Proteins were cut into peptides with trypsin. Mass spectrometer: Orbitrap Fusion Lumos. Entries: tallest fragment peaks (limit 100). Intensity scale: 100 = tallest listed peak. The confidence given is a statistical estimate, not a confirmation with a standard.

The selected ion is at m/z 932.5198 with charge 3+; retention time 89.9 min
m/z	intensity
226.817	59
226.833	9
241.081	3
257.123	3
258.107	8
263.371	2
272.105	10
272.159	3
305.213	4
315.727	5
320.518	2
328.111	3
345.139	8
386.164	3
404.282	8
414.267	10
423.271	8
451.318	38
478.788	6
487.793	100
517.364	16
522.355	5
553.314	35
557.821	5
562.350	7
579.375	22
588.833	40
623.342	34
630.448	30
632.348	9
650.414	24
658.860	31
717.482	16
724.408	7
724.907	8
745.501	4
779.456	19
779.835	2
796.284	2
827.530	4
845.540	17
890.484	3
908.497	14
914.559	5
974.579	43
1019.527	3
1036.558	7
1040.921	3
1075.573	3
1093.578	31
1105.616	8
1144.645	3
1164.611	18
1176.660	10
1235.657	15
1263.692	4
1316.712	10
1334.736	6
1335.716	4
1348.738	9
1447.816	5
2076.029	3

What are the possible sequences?
1. [+304.2071]-VILSQQ[+0.9840]MASAIIAAGQEEAQK[+304.2071] (prob. 0.99)

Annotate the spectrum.
451.318 = y1 +K[+304.2071]; 579.375 = y2 +Q; 650.414 = y3 +A; 779.456 = y4 +E; 908.497 = y5 +E; 1036.558 = y6 +Q; 1093.578 = y7 +G; 1164.611 = y8 +A; 1235.657 = y9 +A; 1348.738 = y10 +I; 404.282 = b1 +[+304.2071]-V; 517.364 = b2 +I; 630.448 = b3 +L; 717.482 = b4 +S; 845.540 = b5 +Q; 974.579 = b6 +Q[+0.9840]; 1105.616 = b7 +M; 1176.660 = b8 +A; 1263.692 = b9 +S; 1334.736 = b10 +A; 1447.816 = b11 +I; 562.350 = y2-NH3; 890.484 = y5-H2O; 1019.527 = y6-NH3; 1075.573 = y7-H2O; 827.530 = b5-H2O; 1316.712 = b10-H2O; 257.123 = int. AGQ; 258.107 = int. QQ[+0.9840]; 272.159 = int. SAI; 345.139 = int. SQQ[+0.9840]; 386.164 = int. AGQE; 305.213 = tag ion

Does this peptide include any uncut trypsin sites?
Missed sites: 0.

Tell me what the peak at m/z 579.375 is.
The signal at m/z 579.375 corresponds to y2, namely the last 2 residues (QK), charge 1+.

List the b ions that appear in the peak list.
b1, b2, b3, b4, b5, b6, b7, b8, b9, b10 and b11.